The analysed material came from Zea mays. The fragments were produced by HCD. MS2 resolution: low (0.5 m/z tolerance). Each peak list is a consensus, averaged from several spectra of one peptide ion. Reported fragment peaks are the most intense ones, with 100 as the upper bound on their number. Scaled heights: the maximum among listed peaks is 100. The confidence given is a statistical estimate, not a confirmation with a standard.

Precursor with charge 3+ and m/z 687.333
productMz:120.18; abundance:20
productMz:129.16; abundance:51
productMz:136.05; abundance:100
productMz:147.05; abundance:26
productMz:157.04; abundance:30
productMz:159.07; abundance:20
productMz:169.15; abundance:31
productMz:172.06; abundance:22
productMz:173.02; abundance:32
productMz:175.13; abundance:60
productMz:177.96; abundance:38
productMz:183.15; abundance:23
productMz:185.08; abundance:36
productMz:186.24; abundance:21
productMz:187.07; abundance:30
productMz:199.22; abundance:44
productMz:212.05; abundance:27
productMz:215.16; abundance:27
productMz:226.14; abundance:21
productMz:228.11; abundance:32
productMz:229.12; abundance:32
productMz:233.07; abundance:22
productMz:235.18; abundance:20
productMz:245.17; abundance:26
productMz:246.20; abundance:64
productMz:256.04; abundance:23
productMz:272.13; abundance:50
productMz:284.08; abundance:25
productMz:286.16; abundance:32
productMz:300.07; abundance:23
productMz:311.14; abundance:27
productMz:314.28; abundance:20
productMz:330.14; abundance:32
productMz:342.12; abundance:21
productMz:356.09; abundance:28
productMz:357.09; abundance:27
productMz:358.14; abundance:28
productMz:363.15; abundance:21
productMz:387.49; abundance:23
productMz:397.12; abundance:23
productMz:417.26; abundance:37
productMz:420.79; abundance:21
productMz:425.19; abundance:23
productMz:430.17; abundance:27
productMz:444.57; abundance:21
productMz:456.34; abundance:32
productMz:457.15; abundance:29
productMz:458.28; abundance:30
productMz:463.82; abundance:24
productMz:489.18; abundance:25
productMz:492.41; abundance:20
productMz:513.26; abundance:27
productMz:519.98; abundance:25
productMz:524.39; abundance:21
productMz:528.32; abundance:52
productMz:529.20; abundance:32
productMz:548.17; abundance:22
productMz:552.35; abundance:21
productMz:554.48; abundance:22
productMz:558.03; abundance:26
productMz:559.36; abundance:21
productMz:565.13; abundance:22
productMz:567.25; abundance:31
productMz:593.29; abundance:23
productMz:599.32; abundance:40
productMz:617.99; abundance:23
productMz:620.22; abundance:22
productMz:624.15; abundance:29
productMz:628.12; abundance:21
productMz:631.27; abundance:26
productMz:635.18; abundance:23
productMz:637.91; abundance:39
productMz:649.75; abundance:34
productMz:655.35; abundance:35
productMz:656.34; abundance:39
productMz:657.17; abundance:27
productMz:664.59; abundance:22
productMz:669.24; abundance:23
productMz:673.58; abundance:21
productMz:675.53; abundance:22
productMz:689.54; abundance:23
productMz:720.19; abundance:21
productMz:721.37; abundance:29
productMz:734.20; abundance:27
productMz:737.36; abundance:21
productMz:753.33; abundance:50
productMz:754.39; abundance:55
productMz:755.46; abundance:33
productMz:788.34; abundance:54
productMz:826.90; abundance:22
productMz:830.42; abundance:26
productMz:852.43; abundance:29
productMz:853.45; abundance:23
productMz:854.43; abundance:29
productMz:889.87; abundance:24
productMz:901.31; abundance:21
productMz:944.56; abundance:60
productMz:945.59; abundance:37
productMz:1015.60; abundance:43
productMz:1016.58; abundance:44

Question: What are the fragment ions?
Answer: 136.05 is immonium Y, 175.13 is y1, 944.56 is y11, 528.32 is y5, 272.13 is y2, 199.22 is a2, 1015.60 is y12, 599.32 is y6, 945.59 is y11 13C, 229.12 is y4++, 567.25 is b5, 854.43 is a8, 830.42 is y9, 159.07 is immonium W

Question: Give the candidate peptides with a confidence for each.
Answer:
1. ILPWGDEAYAGGGSSAANAPR (confidence 0.99)

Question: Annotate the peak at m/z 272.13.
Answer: Assignment for m/z 272.13: y2, i.e. the last 2 residues (PR), charge 1+.